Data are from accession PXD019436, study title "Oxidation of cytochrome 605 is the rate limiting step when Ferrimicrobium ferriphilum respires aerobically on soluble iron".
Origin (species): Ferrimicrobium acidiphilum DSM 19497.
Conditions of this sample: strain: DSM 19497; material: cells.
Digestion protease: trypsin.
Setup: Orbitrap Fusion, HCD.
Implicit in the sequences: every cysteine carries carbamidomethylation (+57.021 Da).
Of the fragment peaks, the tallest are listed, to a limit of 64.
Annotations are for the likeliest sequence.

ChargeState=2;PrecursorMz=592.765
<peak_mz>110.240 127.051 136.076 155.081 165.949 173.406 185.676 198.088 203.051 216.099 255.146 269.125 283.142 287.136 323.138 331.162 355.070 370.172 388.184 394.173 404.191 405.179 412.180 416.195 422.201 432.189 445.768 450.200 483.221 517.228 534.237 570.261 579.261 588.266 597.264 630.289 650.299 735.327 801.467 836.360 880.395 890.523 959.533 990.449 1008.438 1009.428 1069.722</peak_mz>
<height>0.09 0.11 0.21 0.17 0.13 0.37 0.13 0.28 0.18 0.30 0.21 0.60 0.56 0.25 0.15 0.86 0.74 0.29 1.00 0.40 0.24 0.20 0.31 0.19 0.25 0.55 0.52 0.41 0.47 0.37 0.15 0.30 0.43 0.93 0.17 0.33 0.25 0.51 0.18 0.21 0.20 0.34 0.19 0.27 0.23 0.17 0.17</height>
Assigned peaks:
  136.076 imm Y
  155.081 internal GP
  198.088 b3-H2O
  216.099 b3
  269.125 b4-H2O
  283.142 internal GPGA
  287.136 b4
  331.162 y4
  370.172 y5-H2O
  388.184 y5
  405.179 internal FAEG
  432.189 b5-H2O
  450.200 b5
  517.228 y6
  570.261 y7-H2O
  579.261 b6-H2O
  588.266 y7
  597.264 b6
  650.299 b7-H2O
  735.327 y8
  836.360 b9-H2O
  880.395 y9-H2O
  990.449 b11-H2O
  1008.438 b11
Likeliest peptide: GGTAYFAEGPGAS [99%]
Modifications: none
Chemical formula: C52H73N13O19
Share of listed intensity explained: 61%
Cleavages seen: 8 of 12
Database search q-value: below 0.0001
Residues whose order the peaks leave open: G1-T3, P10-G11, A12-S13